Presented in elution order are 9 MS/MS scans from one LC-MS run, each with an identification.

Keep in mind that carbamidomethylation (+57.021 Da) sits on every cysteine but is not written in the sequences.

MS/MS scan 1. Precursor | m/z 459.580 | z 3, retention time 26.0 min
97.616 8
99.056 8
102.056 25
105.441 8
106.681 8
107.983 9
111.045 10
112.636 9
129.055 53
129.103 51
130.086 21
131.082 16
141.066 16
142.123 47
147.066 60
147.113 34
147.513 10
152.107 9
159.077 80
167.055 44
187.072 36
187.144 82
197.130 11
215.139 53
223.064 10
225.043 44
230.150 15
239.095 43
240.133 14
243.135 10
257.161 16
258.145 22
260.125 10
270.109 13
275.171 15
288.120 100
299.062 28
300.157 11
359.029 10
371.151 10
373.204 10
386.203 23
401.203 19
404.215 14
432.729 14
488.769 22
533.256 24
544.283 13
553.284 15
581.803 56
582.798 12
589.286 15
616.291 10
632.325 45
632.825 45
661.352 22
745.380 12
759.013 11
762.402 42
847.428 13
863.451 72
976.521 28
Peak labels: 147.113 [y(1) +K] | 275.171 [y(2) +Q] | 404.215 [y(3) +E] | 533.256 [y(4) +E] | 661.352 [y(5) +K] | 762.402 [y(6) +T] | 863.451 [y(7) +T] | 976.521 [y(8) +I] | 488.769 [y(8)++] | 553.284 [y(9)++ +E] | 581.803 [y(10)++ +G] | 632.325 [y(11)++ +T] | 215.139 [b(2) +IT] | 401.203 [b(4) +GE] | 129.103 [y(1)-H2O] | 130.086 [y(1)-NH3] | 257.161 [y(2)-H2O] | 258.145 [y(2)-NH3] | 386.203 [y(3)-H2O] | 745.380 [y(6)-NH3] | 544.283 [y(9)-H2O++] | 197.130 [b(2)-H2O] | 187.144 [a(2)] | 270.109 [internal TGE-H2O] | 288.120 [internal TGE] | 300.157 [internal GEI] | 102.056 [Imm-E] | 632.825 [y(11)++ 13C]
Call: ITGEITTKEEQK
Conf.: 99%
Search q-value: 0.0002; Neutral mass: 1375.718 Da; Order taken from the database: none

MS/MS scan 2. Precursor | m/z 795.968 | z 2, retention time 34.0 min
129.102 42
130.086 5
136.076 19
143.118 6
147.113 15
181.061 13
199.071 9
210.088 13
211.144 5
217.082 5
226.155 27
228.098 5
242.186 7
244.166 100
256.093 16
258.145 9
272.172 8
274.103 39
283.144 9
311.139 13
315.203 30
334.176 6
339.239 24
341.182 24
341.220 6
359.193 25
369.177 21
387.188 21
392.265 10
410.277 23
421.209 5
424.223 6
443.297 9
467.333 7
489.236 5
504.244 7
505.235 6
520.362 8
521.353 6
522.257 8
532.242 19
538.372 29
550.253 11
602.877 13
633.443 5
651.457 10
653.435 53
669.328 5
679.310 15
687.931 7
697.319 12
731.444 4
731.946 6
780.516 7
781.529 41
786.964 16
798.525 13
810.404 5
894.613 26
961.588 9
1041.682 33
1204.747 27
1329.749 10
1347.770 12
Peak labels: 147.113 [y(1) +K] | 244.166 [y(2) +P] | 315.203 [y(3) +A] | 443.297 [y(4) +K] | 653.435 [y(6) +PL] | 781.529 [y(7) +K] | 894.613 [y(8) +I] | 1041.682 [y(9) +F] | 1204.747 [y(10) +Y] | 602.877 [y(10)++] | 687.931 [y(12)++ +GL] | 731.444 [y(13)++ +S] | 217.082 [b(2) +ES] | 274.103 [b(3) +G] | 387.188 [b(4) +L] | 550.253 [b(5) +Y] | 697.319 [b(6) +F] | 810.404 [b(7) +I] | 1347.770 [b(12)] | 129.102 [y(1)-H2O] | 130.086 [y(1)-NH3] | 226.155 [y(2)-H2O] | 199.071 [b(2)-H2O] | 256.093 [b(3)-H2O] | 369.177 [b(4)-H2O] | 532.242 [b(5)-H2O] | 679.310 [b(6)-H2O] | 1329.749 [b(12)-H2O] | 359.193 [a(4)] | 522.257 [a(5)] | 669.328 [a(6)] | 786.964 [parent-H2O++] | 211.144 [internal PL] | 242.186 [internal IK] | 258.145 [internal SGL] | 283.144 [internal YF-CO] | 311.139 [internal YF] | 334.176 [internal GLY] | 339.239 [internal IKP] | 410.277 [internal PLKA] | 421.209 [internal SGLY] | 424.223 [internal LYF] | 467.333 [internal KPLK] | 136.076 [Imm-Y] | 731.946 [y(13)++ 13C]
Call: ESGLYFIKPLKAPK
Conf.: 99%
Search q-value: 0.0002; Organism: Sus scrofa; Neutral mass: 1589.921 Da; Order taken from the database: P9-L10

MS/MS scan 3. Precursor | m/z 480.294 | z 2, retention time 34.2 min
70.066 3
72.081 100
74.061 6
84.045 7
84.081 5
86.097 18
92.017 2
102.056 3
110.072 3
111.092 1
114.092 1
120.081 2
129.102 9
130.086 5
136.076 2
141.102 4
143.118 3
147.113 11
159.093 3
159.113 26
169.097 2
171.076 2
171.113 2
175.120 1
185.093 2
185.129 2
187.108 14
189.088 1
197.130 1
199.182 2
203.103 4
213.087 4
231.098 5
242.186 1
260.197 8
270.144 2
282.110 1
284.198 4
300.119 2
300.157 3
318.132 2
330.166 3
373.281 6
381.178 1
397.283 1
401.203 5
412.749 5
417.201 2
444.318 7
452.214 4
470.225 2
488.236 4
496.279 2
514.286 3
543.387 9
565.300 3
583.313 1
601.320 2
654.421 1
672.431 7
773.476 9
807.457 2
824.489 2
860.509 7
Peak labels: 147.113 [y(1) +K] | 260.197 [y(2) +L] | 373.281 [y(3) +L] | 444.318 [y(4) +A] | 543.387 [y(5) +V] | 672.431 [y(6) +E] | 773.476 [y(7) +T] | 860.509 [y(8) +S] | 187.108 [b(2) +VS] | 417.201 [b(4) +TE] | 129.102 [y(1)-H2O] | 130.086 [y(1)-NH3] | 242.186 [y(2)-H2O] | 654.421 [y(6)-H2O] | 169.097 [b(2)-H2O] | 270.144 [b(3)-H2O] | 159.113 [a(2)] | 143.118 [internal VA-CO] | 171.076 [internal ST-H2O] | 171.113 [internal VA] | 185.129 [internal AL] | 189.088 [internal ST] | 203.103 [internal TE-CO] | 213.087 [internal TE-H2O] | 231.098 [internal TE] | 284.198 [internal VAL] | 300.119 [internal STE-H2O] | 300.157 [internal EVA] | 318.132 [internal STE] | 330.166 [internal TEV] | 397.283 [internal VALL] | 401.203 [internal TEVA] | 72.081 [Imm-V] | 74.061 [Imm-T] | 84.045 [Imm-E-H2O] | 84.081 [Imm-K-NH3] | 86.097 [Imm-L/I] | 102.056 [Imm-E]
Call: VSTEVALLK
Conf.: 99%
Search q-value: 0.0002; Neutral mass: 958.573 Da; Order taken from the database: none

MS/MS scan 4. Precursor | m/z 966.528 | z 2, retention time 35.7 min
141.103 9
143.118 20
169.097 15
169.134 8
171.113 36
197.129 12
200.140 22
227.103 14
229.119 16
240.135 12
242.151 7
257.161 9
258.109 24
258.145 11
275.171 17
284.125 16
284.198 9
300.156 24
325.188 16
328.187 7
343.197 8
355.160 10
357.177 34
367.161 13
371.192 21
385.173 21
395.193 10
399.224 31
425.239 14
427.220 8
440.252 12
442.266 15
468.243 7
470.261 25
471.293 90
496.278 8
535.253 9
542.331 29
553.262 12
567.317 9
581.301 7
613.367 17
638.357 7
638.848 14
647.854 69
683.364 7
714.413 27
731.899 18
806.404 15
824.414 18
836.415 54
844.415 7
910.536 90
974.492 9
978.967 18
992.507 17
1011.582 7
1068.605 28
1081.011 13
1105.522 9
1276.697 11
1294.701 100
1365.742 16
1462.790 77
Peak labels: 275.171 [y(2) +QK] | 471.293 [y(4) +PV] | 542.331 [y(5) +A] | 613.367 [y(6) +A] | 714.413 [y(7) +T] | 910.536 [y(9) +PV] | 1011.582 [y(10) +T] | 1068.605 [y(11) +G] | 1294.701 [y(13) +PE] | 647.854 [y(13)++] | 1365.742 [y(14) +A] | 1462.790 [y(15) +P] | 731.899 [y(15)++] | 171.113 [b(2) +AV] | 284.198 [b(3) +L] | 399.224 [b(4) +D] | 470.261 [b(5) +A] | 567.317 [b(6) +P] | 638.357 [b(7) +A] | 257.161 [y(2)-H2O] | 258.145 [y(2)-NH3] | 1276.697 [y(13)-H2O] | 638.848 [y(13)-H2O++] | 143.118 [a(2)] | 442.266 [a(5)] | 141.103 [internal AP-CO] | 169.097 [internal AP] | 169.134 [internal PV-CO] | 197.129 [internal PV] | 227.103 [internal PE] | 229.119 [internal LD] | 240.135 [internal APA] | 284.125 [internal DAP] | 300.156 [internal LDA] | 325.188 [internal PVQ] | 328.187 [internal VLD] | 343.197 [internal VTAA] | 355.160 [internal DAPA] | 385.173 [internal PEGT] | 395.193 [internal PAPE] | 440.252 [internal PVTAA] | 553.262 [internal PAPEGT]
Call: AVLDAPAPEGTPVTAAPVQK
Conf.: 99%
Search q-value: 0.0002; Neutral mass: 1931.041 Da; Order taken from the database: A1-V2, P8-E9, P12-V13, P17-V18, Q19-K20

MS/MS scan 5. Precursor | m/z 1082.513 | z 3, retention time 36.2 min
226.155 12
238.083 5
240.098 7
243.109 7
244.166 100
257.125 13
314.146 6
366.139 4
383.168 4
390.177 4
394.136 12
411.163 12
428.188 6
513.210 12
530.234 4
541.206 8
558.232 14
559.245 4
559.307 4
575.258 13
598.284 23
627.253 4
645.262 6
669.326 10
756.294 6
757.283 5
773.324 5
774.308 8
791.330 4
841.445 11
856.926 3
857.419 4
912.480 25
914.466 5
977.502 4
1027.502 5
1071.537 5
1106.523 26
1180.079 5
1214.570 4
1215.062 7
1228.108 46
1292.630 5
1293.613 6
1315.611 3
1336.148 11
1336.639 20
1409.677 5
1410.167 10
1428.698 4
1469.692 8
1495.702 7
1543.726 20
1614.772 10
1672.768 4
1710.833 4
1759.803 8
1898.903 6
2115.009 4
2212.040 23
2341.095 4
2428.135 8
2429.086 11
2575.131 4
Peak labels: 244.166 [y(2) +PK] | 559.307 [y(5) +SLD] | 841.445 [y(8) +PNA] | 912.480 [y(9) +A] | 1027.502 [y(10) +D] | 856.926 [y(16)++] | 977.502 [y(19)++ +GAI] | 1071.537 [y(21)++ +ST] | 1228.108 [y(24)++ +PSE] | 1292.630 [y(25)++ +E] | 1336.148 [y(26)++ +S] | 1409.677 [y(27)++ +F] | 257.125 [b(3) +NAA] | 314.146 [b(4) +G] | 428.188 [b(5) +N] | 575.258 [b(6) +F] | 791.330 [b(8) +SE] | 226.155 [y(2)-H2O] | 2341.095 [y(23)-NH3] | 240.098 [b(3)-NH3] | 411.163 [b(5)-NH3] | 558.232 [b(6)-NH3] | 645.262 [b(7)-NH3] | 773.324 [b(8)-H2O] | 774.308 [b(8)-NH3] | 243.109 [internal AGN] | 390.177 [internal AGNF] | 598.284 [internal PNASLD] | 1336.639 [y(26)++ 13C] | 1410.167 [y(27)++ 13C]
Call: NAAGNFSEPSESTGAITARDEIDAPNASLDPK
Conf.: 90%
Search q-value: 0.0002; Neutral mass: 3244.517 Da; Order taken from the database: N1-A3, P9-E11, S12-T13, G14-I16, T17-I22, P25-A27, S28-D30, P31-K32

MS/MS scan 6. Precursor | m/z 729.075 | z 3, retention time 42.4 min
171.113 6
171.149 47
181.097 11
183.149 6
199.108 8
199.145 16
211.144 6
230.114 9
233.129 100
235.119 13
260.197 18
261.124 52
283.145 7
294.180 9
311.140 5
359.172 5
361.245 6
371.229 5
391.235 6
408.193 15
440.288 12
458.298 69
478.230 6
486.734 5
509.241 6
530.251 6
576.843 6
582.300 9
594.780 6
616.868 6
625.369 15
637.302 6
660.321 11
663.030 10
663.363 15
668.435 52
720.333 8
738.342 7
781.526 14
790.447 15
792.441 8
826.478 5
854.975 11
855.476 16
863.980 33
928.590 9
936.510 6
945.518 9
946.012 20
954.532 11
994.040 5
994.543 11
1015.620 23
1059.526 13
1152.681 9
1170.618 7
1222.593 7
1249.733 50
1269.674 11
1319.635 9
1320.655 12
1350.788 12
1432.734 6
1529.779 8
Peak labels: 260.197 [y(2) +IK] | 361.245 [y(3) +T] | 458.298 [y(4) +P] | 668.435 [y(6) +PL] | 781.526 [y(7) +L] | 928.590 [y(8) +F] | 1015.620 [y(9) +S] | 1152.681 [y(10) +H] | 576.843 [y(10)++] | 1249.733 [y(11) +P] | 625.369 [y(11)++] | 1350.788 [y(12) +T] | 790.447 [y(14)++ +TQ] | 863.980 [y(15)++ +F] | 945.518 [y(16)++ +Y] | 994.040 [y(17)++ +P] | 663.030 [y(17)+++] | 199.145 [b(2) +VV] | 440.288 [y(4)-H2O] | 854.975 [y(15)-H2O++] | 855.476 [y(15)-NH3++] | 936.510 [y(16)-H2O++] | 171.149 [a(2)] | 171.113 [internal TP-CO] | 181.097 [internal TP-H2O] | 183.149 [internal LP-CO] | 199.108 [internal TP] | 211.144 [internal LP] | 230.114 [internal TQ] | 233.129 [internal PY-CO] | 235.119 [internal PH] | 261.124 [internal PY] | 283.145 [internal YF-CO] | 311.140 [internal YF] | 408.193 [internal PYF] | 478.230 [internal FTQT] | 509.241 [internal PYFT] | 582.300 [internal PHSFL] | 637.302 [internal PYFTQ] | 663.363 [y(17)+++ 13C] | 946.012 [y(16)++ 13C] | 994.543 [y(17)++ 13C]
Call: VVPYFTQTPHSFLPLPTIK
Conf.: 99%
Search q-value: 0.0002; Neutral mass: 2184.203 Da; Order taken from the database: T6-Q7, P14-L15, I18-K19

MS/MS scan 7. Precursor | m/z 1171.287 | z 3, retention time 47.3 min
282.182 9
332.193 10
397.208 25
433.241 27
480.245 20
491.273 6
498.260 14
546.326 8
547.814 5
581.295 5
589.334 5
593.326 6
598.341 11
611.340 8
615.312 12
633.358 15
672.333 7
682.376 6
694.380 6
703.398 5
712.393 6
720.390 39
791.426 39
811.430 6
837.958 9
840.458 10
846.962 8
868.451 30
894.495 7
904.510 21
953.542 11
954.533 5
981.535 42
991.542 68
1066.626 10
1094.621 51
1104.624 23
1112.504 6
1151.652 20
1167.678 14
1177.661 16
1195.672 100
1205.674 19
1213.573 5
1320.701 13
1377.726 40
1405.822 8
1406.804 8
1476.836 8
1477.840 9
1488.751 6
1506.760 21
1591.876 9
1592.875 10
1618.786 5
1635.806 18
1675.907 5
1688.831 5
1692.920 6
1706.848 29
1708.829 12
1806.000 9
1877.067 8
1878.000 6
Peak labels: 332.193 [y(3) +NAK] | 433.241 [y(4) +T] | 546.326 [y(5) +I] | 633.358 [y(6) +S] | 720.390 [y(7) +S] | 791.426 [y(8) +A] | 904.510 [y(9) +L] | 991.542 [y(10) +S] | 1104.624 [y(11) +I] | 1205.674 [y(12) +T] | 1320.701 [y(13) +D] | 1377.726 [y(14) +G] | 1506.760 [y(15) +E] | 1635.806 [y(16) +E] | 1706.848 [y(17) +A] | 615.312 [b(5)] | 672.333 [b(6) +G] | 868.451 [b(8) +PV] | 981.535 [b(9) +I] | 491.273 [b(9)++] | 1094.621 [b(10) +L] | 547.814 [b(10)++] | 1195.672 [b(11) +T] | 598.341 [b(11)++] | 1405.822 [b(13) +PL] | 703.398 [b(13)++] | 1476.836 [b(14) +A] | 1591.876 [b(15) +D] | 1692.920 [b(16) +T] | 846.962 [b(16)++] | 1806.000 [b(17) +I] | 1488.751 [y(15)-H2O] | 1618.786 [y(16)-NH3] | 1688.831 [y(17)-H2O] | 1177.661 [b(11)-H2O] | 589.334 [b(11)-H2O++] | 1675.907 [b(16)-NH3] | 837.958 [b(16)-H2O++] | 894.495 [b(17)-H2O++] | 840.458 [a(8)] | 953.542 [a(9)] | 1066.626 [a(10)] | 1167.678 [a(11)] | 282.182 [internal PLA] | 397.208 [internal PLAD] | 611.340 [internal PLADTI] | 1477.840 [b(14) 13C] | 1592.875 [b(15) 13C]
Call: SLREEGPVILTPLADTIAEEGDTISLASSITNAK
Conf.: 99%
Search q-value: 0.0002; Neutral mass: 3510.839 Da; Order taken from the database: S1-E5, P7-V8, P12-L13, N32-K34

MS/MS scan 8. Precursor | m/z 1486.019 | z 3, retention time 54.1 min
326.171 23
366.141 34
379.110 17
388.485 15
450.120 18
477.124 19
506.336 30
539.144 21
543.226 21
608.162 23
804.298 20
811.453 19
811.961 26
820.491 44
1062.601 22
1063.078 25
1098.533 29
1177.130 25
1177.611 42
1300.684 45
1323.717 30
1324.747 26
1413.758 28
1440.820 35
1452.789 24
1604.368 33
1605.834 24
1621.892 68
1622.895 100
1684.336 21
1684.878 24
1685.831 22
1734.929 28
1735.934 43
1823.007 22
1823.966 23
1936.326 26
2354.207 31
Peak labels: 506.336 [y(4)] | 820.491 [y(7) +AKD] | 1062.601 [y(9) +EI] | 1323.717 [y(11) +NF] | 1621.892 [y(14) +GLQ] | 811.453 [y(14)++] | 1063.078 [y(19)++] | 1177.130 [y(21)++ +LD] | 1604.368 [y(29)++] | 1734.929 [y(31)++ +TC] | 379.110 [b(3) +MCS] | 539.144 [b(4) +C] | 326.171 [internal PID] | 811.961 [y(14)++ 13C] | 1622.895 [y(14) 13C]
Call: MCSCCECTCGPIDILFVLDSSESIGLQNFEIAKDFIVK
Conf.: 90%
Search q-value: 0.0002; Neutral mass: 4455.035 Da; Order taken from the database: M1-S3, C5-C7, T8-C9, G10-V17, L18-D19, S20-I24, G25-Q27, N28-F29, E30-I31, A32-D34, F35-K38

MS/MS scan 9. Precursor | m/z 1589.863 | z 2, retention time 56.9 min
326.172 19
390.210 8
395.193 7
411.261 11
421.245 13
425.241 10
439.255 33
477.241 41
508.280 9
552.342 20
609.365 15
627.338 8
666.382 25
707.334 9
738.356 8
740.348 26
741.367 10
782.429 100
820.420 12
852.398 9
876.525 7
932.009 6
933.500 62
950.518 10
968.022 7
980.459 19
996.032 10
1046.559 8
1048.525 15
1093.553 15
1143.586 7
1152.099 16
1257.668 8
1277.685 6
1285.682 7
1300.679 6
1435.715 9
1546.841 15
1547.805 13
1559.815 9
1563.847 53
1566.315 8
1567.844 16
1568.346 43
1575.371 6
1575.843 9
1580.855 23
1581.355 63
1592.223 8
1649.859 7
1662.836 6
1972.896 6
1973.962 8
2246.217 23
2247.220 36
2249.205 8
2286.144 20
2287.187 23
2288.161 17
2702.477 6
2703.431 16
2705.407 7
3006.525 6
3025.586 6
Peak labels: 390.210 [y(4)] | 477.241 [y(5) +S] | 707.334 [y(7) +TE] | 820.420 [y(8) +L] | 933.500 [y(9) +I] | 1048.525 [y(10) +D] | 1563.847 [y(14)] | 932.009 [y(17)++ +ALD] | 996.032 [y(19)++ +GA] | 1046.559 [y(20)++ +T] | 1152.099 [y(22)++ +PN] | 1285.682 [y(25)++ +GPI] | 326.172 [b(3) +(-17.03)-QLT] | 439.255 [b(4) +L] | 552.342 [b(5) +L] | 609.365 [b(6) +G] | 666.382 [b(7) +G] | 876.525 [b(9) +PI] | 2246.217 [b(22)] | 2702.477 [b(26)] | 1300.679 [y(12)-NH3] | 1546.841 [y(14)-NH3] | 2286.144 [y(22)-NH3] | 1143.586 [y(22)-NH3++] | 421.245 [b(4)-H2O] | 411.261 [a(4)] | 1580.855 [parent-H2O++] | 1581.355 [parent-NH3++] | 2247.220 [b(22) 13C]
Call: (-17.03)-QLTLLGGPIPNTGAALDFVLRDILTESAGSR
Conf.: 99%
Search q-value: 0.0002; Neutral mass: 3177.711 Da; Order taken from the database: Q1-T3, P8-I9, P10-N11, G13-A14, A15-D17, F18-R21, T25-E26, A28-R31

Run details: Sample organism: Sus scrofa domesticus. Recorded for this sample: material: decellularized heart extracellular matrix hydrogel. Protease: trypsin. The spectra come from Q Exactive HF, and fragmentation was by HCD.